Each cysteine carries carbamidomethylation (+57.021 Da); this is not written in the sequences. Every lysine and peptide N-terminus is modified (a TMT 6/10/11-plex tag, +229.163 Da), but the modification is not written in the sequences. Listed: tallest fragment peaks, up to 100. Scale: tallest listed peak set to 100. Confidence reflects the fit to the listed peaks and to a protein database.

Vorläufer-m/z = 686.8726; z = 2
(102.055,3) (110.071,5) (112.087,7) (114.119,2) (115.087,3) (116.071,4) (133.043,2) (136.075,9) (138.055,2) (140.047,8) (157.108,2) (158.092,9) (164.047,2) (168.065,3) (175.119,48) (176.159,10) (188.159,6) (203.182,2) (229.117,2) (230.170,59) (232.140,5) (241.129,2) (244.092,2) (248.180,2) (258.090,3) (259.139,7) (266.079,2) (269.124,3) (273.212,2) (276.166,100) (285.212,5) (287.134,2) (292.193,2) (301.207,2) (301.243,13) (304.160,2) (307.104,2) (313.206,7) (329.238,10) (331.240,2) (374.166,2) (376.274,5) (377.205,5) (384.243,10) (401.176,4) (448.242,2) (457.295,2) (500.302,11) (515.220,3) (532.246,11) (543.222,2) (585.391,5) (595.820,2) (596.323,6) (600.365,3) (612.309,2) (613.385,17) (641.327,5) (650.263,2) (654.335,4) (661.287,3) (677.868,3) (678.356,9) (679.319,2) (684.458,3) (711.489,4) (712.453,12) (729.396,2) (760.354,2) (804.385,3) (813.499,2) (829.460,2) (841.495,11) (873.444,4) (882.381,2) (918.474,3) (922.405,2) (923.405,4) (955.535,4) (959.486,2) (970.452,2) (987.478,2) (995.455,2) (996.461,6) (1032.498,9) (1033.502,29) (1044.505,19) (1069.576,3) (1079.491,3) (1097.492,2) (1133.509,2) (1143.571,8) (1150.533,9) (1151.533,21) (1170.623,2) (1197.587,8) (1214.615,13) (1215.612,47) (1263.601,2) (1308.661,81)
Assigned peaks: 175.119 y1, 304.160 y2, 532.246 y4, 661.287 y5, 760.354 y6, 873.444 y7, 987.478 y8, 1044.505 y9, 329.238 b1, 500.302 b3, 613.385 b4, 712.453 b5, 841.495 b6, 955.535 b7, 1069.576 b8, 157.108 y1-H2O, 158.092 y1-NH3, 287.134 y2-NH3, 401.176 y3-NH3, 515.220 y4-NH3, 970.452 y8-NH3, 301.243 a1, 585.391 a4, 684.458 a5, 813.499 a6, 677.868 parent-H2O++, 678.356 parent-NH3++, 102.055 immonium E, 112.087 immonium R-NH3, 230.170 cleaved tag
Suggested sequence: VGNLVENNER
Conf.: near certain
Formula: C54[13C]4H98N17[15N]O20
Source protein: PCI domain-containing protein (NEMVEDRAFT_v1g20376, A7S347)
Protein positions: 807-816
Protein's organism: Nematostella vectensis
Observed mass: 1371.731 Da

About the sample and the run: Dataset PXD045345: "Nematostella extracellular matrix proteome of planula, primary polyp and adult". The material is from Nematostella vectensis. Conditions of this sample: material: decellularized mesoglea (extracellular matrix). Digestion protease: trypsin. The instrument used was Q Exactive.